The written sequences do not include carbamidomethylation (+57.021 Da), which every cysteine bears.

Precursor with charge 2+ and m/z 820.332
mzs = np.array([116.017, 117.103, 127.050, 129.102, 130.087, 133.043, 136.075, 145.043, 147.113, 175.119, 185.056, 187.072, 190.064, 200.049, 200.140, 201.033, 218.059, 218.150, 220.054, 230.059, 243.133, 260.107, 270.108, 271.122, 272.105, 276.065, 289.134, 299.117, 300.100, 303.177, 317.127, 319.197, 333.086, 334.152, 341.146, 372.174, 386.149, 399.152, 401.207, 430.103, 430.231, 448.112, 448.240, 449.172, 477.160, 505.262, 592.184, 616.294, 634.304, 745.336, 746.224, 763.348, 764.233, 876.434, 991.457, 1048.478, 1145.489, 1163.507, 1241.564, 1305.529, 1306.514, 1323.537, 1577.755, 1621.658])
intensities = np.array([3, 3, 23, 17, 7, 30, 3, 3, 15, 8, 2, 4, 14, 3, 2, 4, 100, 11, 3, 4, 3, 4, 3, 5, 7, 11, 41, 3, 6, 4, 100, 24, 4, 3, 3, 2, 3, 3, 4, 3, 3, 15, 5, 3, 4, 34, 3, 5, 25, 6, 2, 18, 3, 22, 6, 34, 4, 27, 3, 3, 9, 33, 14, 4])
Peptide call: CGVCDGDLEEGETAK
ID confidence: 99%
PTMs: only the fixed ones | Molecular formula: C63H102N18O29S2 | Cleavages seen: 13 of 14 | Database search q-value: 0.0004 | Protein match: SFRICE_014130 (LOC118280960, A0A2H1WE80) | Location: 701-715 | Organism: Spodoptera frugiperda | Observed mass: 1638.649 Da | Order not shown by the fragments: C1-G2
Assignments: 147.113 [y1] | 218.150 [y2] | 319.197 [y3] | 448.240 [y4] | 505.262 [y5] | 634.304 [y6] | 763.348 [y7] | 876.434 [y8] | 991.457 [y9] | 1048.478 [y10] | 1163.507 [y11] | 1323.537 [y12] | 218.059 [b2] | 317.127 [b3] | 477.160 [b4] | 592.184 [b5] | 764.233 [b7] | 129.102 [y1-H2O] | 130.087 [y1-NH3] | 200.140 [y2-H2O] | 430.231 [y4-H2O] | 616.294 [y6-H2O] | 745.336 [y7-H2O] | 1145.489 [y11-H2O] | 1305.529 [y12-H2O] | 1306.514 [y12-NH3] | 200.049 [b2-H2O] | 299.117 [b3-H2O] | 746.224 [b7-H2O] | 133.043 [a1] | 190.064 [a2] | 289.134 [a3] | 187.072 [internal EG] | 243.133 [internal LE] | 260.107 [internal VC] | 276.065 [internal CD] | 333.086 [internal CDG] | 372.174 [internal LEE] | 448.112 [internal CDGD]

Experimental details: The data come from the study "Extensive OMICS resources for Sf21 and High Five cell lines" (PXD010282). Organisms in this study: Spodoptera frugiperda and Trichoplusia ni. Recorded for this sample: strain: Sf21; material: cells; extract: tryptic peptides, high pH reversed-phase prefractionated; method: MaxQuant Andromeda peak list, HCD FTMS. The sample was digested using trypsin. Multiply charged fragments may be listed at their singly charged m/z, since the data were charge-deconvoluted.